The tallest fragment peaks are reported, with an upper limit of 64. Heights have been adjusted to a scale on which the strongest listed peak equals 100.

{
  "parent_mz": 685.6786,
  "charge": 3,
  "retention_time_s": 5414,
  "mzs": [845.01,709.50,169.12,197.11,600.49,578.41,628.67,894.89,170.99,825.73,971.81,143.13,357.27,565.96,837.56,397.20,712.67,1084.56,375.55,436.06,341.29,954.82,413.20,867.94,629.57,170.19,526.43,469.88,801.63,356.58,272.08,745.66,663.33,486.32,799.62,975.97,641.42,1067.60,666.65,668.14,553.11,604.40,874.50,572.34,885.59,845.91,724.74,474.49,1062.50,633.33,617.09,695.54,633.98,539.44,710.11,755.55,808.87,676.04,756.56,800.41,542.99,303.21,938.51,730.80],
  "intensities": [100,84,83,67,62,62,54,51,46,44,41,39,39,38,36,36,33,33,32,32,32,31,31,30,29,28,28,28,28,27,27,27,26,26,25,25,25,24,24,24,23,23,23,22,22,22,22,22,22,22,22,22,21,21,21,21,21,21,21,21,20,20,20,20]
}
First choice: AVPVAEAMMAC(cam)VLADHTLR
Estimated probability: 0.99
Formula: C87H147N25O26S3
Calculated monoisotopic mass: 2054.0111 Da
Matched intensity: 27%
Backbone bonds with an ion: 9 of 18
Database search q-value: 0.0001
Source protein: Chorismate synthase (aroC, A9W6U7)
Precursor neutral mass: 2054.014 Da
Order not fixed by the main ion series: A1-P3, A5-A7, C11-V12, H16-R19
Peak identities: 486.32 -> b10++ | 526.43 -> y4 | 542.99 -> y9++ | 578.41 -> y10++ | 641.42 -> y5 | 695.54 -> y6-NH3 | 709.50 -> y12++ | 712.67 -> y6 | 825.73 -> y7 | 845.01 -> y15++ | 894.89 -> y16++ | 971.81 -> b10 | 1084.56 -> y9

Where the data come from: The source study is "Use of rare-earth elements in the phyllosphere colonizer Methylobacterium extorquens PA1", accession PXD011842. Sample: Methylorubrum extorquens PA1. The digestion used trypsin. Setup: Orbitrap Fusion, HCD. The fragment scans are low resolution (about ±0.5 m/z).